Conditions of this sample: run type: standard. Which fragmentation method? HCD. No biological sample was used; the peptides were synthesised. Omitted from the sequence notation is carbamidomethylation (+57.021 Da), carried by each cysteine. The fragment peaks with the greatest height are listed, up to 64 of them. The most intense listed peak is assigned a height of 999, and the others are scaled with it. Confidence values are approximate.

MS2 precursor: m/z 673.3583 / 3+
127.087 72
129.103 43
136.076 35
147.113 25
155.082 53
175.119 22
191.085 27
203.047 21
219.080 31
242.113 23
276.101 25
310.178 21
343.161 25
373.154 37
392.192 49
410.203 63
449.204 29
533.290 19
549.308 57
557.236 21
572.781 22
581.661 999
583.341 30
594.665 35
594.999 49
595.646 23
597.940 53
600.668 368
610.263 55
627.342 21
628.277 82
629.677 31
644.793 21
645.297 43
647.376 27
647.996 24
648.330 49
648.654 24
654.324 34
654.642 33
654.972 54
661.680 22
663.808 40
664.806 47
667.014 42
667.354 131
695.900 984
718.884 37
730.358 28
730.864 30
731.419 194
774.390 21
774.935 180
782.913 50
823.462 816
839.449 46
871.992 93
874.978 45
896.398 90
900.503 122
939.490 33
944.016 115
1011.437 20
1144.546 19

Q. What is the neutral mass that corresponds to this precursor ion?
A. The value is 2017.053 Da, the product of (m/z − 1.00728) and 3.

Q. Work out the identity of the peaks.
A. [(127.09, "GP-28 internal"), (155.08, "GP internal"), (175.12, "y1"), (191.09, "a2"), (219.08, "b2"), (242.11, "SGP internal"), (276.10, "b3"), (373.15, "b4"), (557.24, "b6"), (581.66, "y18^3"), (583.34, "y12^2"), (600.67, "y19^3"), (610.26, "b7-18"), (628.28, "b7"), (629.68, "y20^3"), (647.38, "y13^2"), (667.35, "p-18^3"), (695.90, "y14^2"), (731.42, "y15^2"), (774.94, "y16^2"), (823.46, "y17^2"), (871.99, "y18^2"), (900.50, "y19^2"), (944.02, "y20^2")]

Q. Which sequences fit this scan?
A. MSGPPSAPQGALAAPRSPAVR
Conf.: near certain